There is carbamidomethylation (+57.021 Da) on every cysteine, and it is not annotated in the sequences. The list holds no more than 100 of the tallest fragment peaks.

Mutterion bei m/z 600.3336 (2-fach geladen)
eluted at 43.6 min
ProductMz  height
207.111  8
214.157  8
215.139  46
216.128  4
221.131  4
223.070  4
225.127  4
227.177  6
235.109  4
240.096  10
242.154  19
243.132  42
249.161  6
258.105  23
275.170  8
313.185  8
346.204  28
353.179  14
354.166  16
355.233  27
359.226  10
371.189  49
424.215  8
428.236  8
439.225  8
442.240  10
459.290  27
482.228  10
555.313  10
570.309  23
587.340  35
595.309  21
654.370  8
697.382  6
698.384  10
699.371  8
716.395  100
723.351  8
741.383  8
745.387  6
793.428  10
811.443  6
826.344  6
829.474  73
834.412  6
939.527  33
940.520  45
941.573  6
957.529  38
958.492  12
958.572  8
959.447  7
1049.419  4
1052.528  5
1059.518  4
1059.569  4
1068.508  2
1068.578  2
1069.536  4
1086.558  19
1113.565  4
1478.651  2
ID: LEQLEQLAQK, very strong, 99%
Modifications: none
Chemical formula: C52H90N14O18
Theoretical neutral mass: 1198.6558 Da
Error: -2.6 ppm
Bond coverage: 8 of 9
Annotated peaks:
m/z 215.14: a2
m/z 225.13: b2-H2O
m/z 240.10: int EQ-H2O
m/z 243.13: b2
m/z 258.11: int EQ
m/z 275.17: y2
m/z 313.19: int QLA
m/z 346.20: y3
m/z 353.18: b3-H2O
m/z 354.17: b3-NH3
m/z 371.19: b3
m/z 459.29: y4
m/z 570.31: y5-NH3
m/z 587.34: y5
m/z 595.31: b5-H2O
m/z 698.38: y6-H2O
m/z 699.37: y6-NH3
m/z 716.40: y6
m/z 723.35: b6-H2O
m/z 741.38: b6
m/z 829.47: y7
m/z 939.53: y8-H2O
m/z 940.52: y8-NH3
m/z 957.53: y8
m/z 1068.58: y9-H2O
m/z 1069.54: y9-NH3
m/z 1086.56: y9

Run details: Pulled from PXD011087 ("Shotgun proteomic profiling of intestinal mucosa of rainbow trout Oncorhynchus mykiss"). Sample from Oncorhynchus mykiss. Sample details: material: posterior intestinal mucosa; treatment: Yersinia ruckeri biotype 2 (A7959-11) bath exposure; time: 3 days post exposure; extract: FASP tryptic digest. Proteins were cut into peptides with trypsin. Spectra from TripleTOF 5600.